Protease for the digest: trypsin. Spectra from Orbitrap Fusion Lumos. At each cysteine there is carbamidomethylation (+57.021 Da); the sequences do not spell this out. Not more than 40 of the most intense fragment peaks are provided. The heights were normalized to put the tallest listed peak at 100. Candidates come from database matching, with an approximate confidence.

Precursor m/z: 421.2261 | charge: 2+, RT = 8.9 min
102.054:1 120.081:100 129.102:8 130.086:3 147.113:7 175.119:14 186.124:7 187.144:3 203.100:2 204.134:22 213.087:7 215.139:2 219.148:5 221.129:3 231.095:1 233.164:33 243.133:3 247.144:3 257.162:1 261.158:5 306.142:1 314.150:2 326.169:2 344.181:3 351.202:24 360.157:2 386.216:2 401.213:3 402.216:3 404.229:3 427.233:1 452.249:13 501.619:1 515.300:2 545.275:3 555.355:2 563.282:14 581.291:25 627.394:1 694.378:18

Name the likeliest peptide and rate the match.
FLETFGK
Certainty: 99%

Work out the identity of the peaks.
120.081 is imm(F) | 233.164 is a2 | 581.291 is y5 | 351.202 is y3 | 204.134 is y2 | 694.378 is y6 | 563.282 is y5-H2O | 452.249 is y4 | 129.102 is y1-H2O | 186.124 is y2-H2O | 147.113 is y1 | 213.087 is int. ET-H2O | 261.158 is b2 | 344.181 is int. LET | 243.133 is int. LE | 130.086 is y1-NH3 | 215.139 is int. LE-CO | 326.169 is int. LET-H2O | 203.100 is int. ET-CO | 231.095 is int. ET | 102.054 is imm(E) | 306.142 is int. TFG